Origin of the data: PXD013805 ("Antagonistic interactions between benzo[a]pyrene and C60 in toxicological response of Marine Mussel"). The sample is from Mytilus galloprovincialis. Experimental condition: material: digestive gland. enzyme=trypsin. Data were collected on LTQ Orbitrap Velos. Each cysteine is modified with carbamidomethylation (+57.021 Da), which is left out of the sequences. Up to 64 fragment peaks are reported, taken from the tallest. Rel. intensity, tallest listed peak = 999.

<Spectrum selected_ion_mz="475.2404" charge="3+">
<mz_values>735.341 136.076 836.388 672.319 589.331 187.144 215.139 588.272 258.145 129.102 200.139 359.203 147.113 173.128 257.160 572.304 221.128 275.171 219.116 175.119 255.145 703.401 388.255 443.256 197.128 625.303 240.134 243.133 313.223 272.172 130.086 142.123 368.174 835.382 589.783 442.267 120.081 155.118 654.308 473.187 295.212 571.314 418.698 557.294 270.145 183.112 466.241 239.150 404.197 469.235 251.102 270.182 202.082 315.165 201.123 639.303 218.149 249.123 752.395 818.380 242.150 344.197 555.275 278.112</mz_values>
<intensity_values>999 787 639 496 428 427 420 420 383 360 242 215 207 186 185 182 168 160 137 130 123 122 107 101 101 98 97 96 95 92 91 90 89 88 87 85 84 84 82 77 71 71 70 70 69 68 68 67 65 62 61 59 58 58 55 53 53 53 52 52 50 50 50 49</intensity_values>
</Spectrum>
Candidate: AKIEDDYNSLQK, probability 0.99
Modified residues: none
Molecular formula: C61H98N16O23
Calculated monoisotopic mass: 1422.6991 Da
Precursor mass error: +0.2 ppm
Bonds covered: 9 of 11
Measured neutral mass: 1422.699 Da
Order not fixed by the main ion series: A1-K2, N8-S9
Ion assignments: 129.10 is y1-H2O, 130.09 is y1-NH3, 136.08 is imm Y, 147.11 is y1, 183.11 is b2-NH3, 200.14 is b2, 257.16 is y2-H2O, 258.15 is y2-NH3, 270.15 is b5-H2O++, 275.17 is y2, 295.21 is b3-H2O, 313.22 is b3, 315.17 is internal NSL, 388.26 is y3, 442.27 is b4, 469.24 is prec-H2O+++, 473.19 is internal IEDD, 557.29 is b5, 571.31 is y5-H2O, 572.30 is y5-NH3, 589.33 is y5, 639.30 is b11++, 654.31 is b6-H2O, 672.32 is b6, 752.40 is y6, 835.38 is b7